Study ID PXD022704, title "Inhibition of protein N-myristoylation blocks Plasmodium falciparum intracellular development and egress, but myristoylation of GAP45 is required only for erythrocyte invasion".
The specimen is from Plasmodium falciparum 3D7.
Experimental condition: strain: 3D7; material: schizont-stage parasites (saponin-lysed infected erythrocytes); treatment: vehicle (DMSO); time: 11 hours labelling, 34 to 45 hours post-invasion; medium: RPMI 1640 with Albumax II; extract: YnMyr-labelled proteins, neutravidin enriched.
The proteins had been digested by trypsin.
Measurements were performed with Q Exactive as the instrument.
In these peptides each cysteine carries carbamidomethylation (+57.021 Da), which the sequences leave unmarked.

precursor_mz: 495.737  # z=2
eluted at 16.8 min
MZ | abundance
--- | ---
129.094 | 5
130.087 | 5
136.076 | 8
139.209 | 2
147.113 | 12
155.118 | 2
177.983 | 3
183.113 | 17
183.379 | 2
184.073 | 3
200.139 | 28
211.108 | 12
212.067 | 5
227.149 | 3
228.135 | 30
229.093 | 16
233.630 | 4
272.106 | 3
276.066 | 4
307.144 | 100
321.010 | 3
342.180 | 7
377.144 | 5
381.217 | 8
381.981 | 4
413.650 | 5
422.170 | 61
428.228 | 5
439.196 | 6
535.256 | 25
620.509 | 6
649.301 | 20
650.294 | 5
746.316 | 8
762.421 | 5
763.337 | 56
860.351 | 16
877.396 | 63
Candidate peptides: {"INNNIDCK": 0.99}
Molecular formula: C39H67N13O15S; Theoretical neutral mass: 989.4600 Da; Explained intensity: 82%; Source protein: Mitochondrial import receptor subunit TOM40, putative (PF3D7_0617000, C6KT11); Species: Plasmodium falciparum; Measured neutral mass: 989.459 Da
Assigned peaks: {"307.144": "y2", "877.396": "y7", "422.170": "y3", "763.337": "y6", "228.135": "b2", "200.139": "a2", "535.256": "y4", "649.301": "y5", "229.093": "int NN", "860.351": "y7-NH3", "147.113": "y1", "211.108": "b2-NH3", "746.316": "y6-NH3", "342.180": "b3", "439.196": "y7++", "130.087": "y1-NH3", "276.066": "int DC"}